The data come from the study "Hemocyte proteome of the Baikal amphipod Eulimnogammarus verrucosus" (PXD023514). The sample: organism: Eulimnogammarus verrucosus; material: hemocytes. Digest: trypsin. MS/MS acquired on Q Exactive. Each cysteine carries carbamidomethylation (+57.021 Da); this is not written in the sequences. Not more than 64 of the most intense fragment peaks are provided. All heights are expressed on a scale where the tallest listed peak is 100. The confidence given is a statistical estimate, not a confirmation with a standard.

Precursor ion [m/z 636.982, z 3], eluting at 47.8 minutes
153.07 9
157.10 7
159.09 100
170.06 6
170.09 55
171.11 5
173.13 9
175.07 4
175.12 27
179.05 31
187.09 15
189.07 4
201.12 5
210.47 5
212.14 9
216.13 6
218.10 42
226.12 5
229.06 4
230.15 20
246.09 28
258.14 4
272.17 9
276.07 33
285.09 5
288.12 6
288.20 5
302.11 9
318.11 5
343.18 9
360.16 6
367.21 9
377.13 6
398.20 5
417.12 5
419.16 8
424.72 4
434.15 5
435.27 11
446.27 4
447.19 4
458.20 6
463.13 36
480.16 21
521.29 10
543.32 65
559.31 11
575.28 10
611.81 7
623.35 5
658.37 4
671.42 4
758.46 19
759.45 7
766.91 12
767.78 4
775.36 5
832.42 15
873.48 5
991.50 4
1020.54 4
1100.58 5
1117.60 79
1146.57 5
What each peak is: 175.12 = y(1), 288.20 = y(2), 446.27 = y(4), 543.32 = y(5), 272.17 = y(5)²⁺, 671.42 = y(6), 758.46 = y(7), 873.48 = y(8), 1020.54 = y(9), 1117.60 = y(10), 559.31 = y(10)²⁺, 623.35 = y(11)²⁺, 766.91 = y(14)²⁺, 832.42 = y(15)²⁺, 246.09 = b(2), 377.13 = b(3), 434.15 = b(4), 1100.58 = y(10)-NH3, 229.06 = b(2)-NH3, 417.12 = b(4)-NH3, 218.10 = a(2), 189.07 = int. MG, 212.14 = int. TK-H2O, 216.13 = int. SK, 230.15 = int. TK, 288.12 = int. GET, 318.11 = int. MGE, 360.16 = int. PFD, 419.16 = int. MGET, 447.19 = int. PFDS, 575.28 = int. PFDSK
Peptide: NMMGETKPFDSKPGTIR (0.99)
PTMs: none; Calculated mass: 1907.9234 Da; Intensity explained: 49%; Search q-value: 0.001